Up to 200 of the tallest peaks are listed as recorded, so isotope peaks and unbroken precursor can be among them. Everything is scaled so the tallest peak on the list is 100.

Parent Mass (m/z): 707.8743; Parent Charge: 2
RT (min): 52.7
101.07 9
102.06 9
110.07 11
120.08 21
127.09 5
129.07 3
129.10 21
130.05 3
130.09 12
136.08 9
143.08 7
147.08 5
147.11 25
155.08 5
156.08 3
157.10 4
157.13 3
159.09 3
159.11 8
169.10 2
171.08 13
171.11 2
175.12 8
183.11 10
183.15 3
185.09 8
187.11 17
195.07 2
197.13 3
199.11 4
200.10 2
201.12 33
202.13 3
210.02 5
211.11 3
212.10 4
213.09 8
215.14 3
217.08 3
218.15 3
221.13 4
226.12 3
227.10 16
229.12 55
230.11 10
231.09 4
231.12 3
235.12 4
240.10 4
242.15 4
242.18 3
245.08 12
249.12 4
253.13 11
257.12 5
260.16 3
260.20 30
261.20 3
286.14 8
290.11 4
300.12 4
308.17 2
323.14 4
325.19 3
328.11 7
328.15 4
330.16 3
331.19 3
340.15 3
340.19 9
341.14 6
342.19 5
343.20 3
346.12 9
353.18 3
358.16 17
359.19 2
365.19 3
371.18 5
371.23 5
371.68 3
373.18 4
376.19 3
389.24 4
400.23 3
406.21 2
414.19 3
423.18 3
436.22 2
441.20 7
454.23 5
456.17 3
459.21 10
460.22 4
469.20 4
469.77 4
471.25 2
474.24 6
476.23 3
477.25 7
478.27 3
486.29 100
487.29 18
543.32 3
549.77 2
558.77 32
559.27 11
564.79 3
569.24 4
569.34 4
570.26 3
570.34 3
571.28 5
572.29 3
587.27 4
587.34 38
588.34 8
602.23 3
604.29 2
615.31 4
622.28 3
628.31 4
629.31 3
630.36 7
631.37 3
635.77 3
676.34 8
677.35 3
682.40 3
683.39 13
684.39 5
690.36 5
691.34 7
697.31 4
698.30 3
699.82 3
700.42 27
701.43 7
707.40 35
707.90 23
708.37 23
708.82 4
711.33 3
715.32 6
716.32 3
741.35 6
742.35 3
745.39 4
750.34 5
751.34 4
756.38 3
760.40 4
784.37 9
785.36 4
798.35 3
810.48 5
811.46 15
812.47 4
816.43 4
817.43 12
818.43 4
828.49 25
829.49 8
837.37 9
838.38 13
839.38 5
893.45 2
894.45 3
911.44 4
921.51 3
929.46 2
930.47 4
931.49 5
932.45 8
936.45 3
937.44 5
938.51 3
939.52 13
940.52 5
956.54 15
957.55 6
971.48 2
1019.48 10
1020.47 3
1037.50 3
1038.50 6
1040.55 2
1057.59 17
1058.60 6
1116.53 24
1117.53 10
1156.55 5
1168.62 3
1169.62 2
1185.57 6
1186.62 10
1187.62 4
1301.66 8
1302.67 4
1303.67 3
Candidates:
1. LN(deam)ETQQLTPEIK - 99%
PTMs: deamidation on N2
Monoisotopic mass: 1413.7351 Da
Precursor mass error: -0.8 ppm
Matched intensity: 51%
From protein: Alpha-2-macroglobulin (A2M, P01023)
Position in protein: 990-1001
Peaks accounted for: imm Q = 101.07; imm E = 102.06; y1-H2O = 129.10; y1-NH3 = 130.09; y1 = 147.11; int. TP-CO = 171.11; int. LT-H2O = 197.13; int. TP = 199.11; a2 = 201.12; a2 isotope = 202.13; b2-H2O = 211.11; int. TQ-H2O = 212.10; int. LT = 215.14; int. N(deam)E-CO = 217.08; int. PE = 227.10; b2 = 229.12; int. TQ = 230.11; int. TQ isotope = 231.12; int. QL = 242.15; y2-H2O = 242.18; int. N(deam)E = 245.08; int. QQ = 257.12; y2 = 260.20; y2 isotope = 261.20; int. QLT-H2O = 325.19; int. N(deam)ET-H2O = 328.11; int. TPE = 328.15; a3 = 330.16; b3-H2O = 340.15; int. PEI = 340.19; int. QLT = 343.20; int. N(deam)ET = 346.12; b3 = 358.16; y3-H2O = 371.23; y3 = 389.24; b4-H2O = 441.20; b4 = 459.21; b4 isotope = 460.22; y8-H2O++ = 469.77; y4 = 486.29; y4 isotope = 487.29; a5 = 559.27; y5-H2O = 569.34; b5 = 587.27; y5 = 587.34; y5 isotope = 588.34; y6-H2O = 682.40; b6-H2O = 697.31; b6-NH3 = 698.30; y6 = 700.42; b6 = 715.32; b6 isotope = 716.32; y7-H2O = 810.48; y7-NH3 = 811.46; y7-NH3 isotope = 812.47; y7 = 828.49; y7 isotope = 829.49; b8-H2O = 911.44; b8 = 929.46; y8-NH3 = 939.52; y8-NH3 isotope = 940.52; y8 = 956.54; y8 isotope = 957.55; y9-NH3 = 1040.55; y9 = 1057.59; y9 isotope = 1058.60; y10-H2O = 1168.62; y10-H2O isotope = 1169.62; y10 = 1186.62; y10 isotope = 1187.62; y11 = 1301.66; y11 isotope = 1302.67; y11 2nd isotope = 1303.67

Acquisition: Species sampled: Homo sapiens. Sample details: material: lung tissue; clinical group: adjacent non-malignant lung tissue; method: nanoLC-MS/MS, Q Exactive Plus, data-dependent, label-free. Note that fragmentation was by HCD.